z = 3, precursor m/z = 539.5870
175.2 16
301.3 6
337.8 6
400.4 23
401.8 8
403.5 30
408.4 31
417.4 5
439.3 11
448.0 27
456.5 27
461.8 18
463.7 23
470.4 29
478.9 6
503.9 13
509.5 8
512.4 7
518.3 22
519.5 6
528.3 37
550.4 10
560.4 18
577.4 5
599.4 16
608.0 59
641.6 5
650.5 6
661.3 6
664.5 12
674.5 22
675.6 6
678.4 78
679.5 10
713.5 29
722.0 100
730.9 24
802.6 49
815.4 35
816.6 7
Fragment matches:
175.2  y1 +R
403.5  y3 +ID
518.3  y4 +D
678.4  y5 +C(+57.02)
815.4  y6 +H
408.4  y6++
301.3  b1 +(+229.16)-A
400.4  b2 +V
560.4  b3 +C(+57.02)
674.5  b4 +N
337.8  b4++
802.6  b5 +Q
401.8  b5++
470.4  b6++ +H
550.4  b7++ +C(+57.02)
608.0  b8++ +D
664.5  b9++ +I
722.0  b10++ +D
661.3  y5-NH3
519.5  y4 isotope
675.6  b4 isotope
679.5  y5 isotope
816.6  y6 isotope
Possible identities:
  (+229.16)-AVC(+57.02)NQHC(+57.02)DIDR (confident, 99%)
Modified residues: a TMT 6/10/11-plex tag on the N-terminus, carbamidomethylation on C3 and carbamidomethylation on C7
Molecular formula: C61[13C]4H106N21[15N]O22S2
Calculated mass: 1615.7398 Da
Precursor mass error: -0.4 ppm
Bonds covered: 10 of 10
Source protein: Mucin-5B (MUC5B, Q9HC84)
Organism: Homo sapiens
Neutral mass: 1615.739 Da
Order taken from the database: none

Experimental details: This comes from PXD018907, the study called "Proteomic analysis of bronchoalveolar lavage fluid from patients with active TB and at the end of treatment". The origin of the sample is Homo sapiens. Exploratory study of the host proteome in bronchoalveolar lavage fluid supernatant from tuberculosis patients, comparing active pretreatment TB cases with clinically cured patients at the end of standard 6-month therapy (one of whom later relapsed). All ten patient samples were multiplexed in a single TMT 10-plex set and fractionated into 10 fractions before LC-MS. Sample details: material: bronchoalveolar lavage fluid supernatant; mixed groups: active TB pretreatment and end of treatment in one TMT set; extract: albumin and IgG depleted, C18 StageTip fractionated peptides; fraction: fraction 2. Peptides were produced with trypsin as the protease. The instrument in this experiment was Orbitrap Fusion Lumos; ions were fragmented by CID. Fragment masses are of low resolution, good to about 0.5 m/z.